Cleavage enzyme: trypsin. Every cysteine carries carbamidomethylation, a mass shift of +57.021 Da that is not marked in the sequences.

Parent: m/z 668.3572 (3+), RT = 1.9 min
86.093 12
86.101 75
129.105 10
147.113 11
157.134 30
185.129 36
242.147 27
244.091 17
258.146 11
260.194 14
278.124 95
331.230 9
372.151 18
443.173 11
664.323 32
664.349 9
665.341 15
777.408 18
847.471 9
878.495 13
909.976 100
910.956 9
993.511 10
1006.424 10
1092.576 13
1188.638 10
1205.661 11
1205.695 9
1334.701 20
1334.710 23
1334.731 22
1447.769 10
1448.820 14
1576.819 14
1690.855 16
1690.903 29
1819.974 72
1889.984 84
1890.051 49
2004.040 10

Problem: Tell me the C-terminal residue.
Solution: Lysine, symbol K.

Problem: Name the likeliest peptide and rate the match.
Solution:
  IAGANEIEIVDRVYEALK, probability 99%

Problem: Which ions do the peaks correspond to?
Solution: 86.093: immonium L/I; 147.113: y1; 157.134: a2; 185.129: b2; 242.147: b3; 260.194: y2; 331.230: y3; 372.151: GANE internal; 878.495: y7; 909.976: y16(2+); 993.511: b10-NH3; 1092.576: y9; 1188.638: y10-NH3; 1205.695: y10; 1334.731: y11; 1576.819: y13; 1690.903: y14; 1889.984: y17

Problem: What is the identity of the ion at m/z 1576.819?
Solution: m/z 1576.819 = y13; the last 13 residues (EIEIVDRVYEALK), charge 1+.

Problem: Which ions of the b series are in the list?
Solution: b2 and b3.

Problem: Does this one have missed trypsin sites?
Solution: Total missed: 1 (after R12).

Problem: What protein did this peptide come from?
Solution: Acriflavin resistance protein (B0X41_04870, A0AB36KC38, Helicobacter pylori), residues 280 to 297 (other genes whose proteins hold it: 25).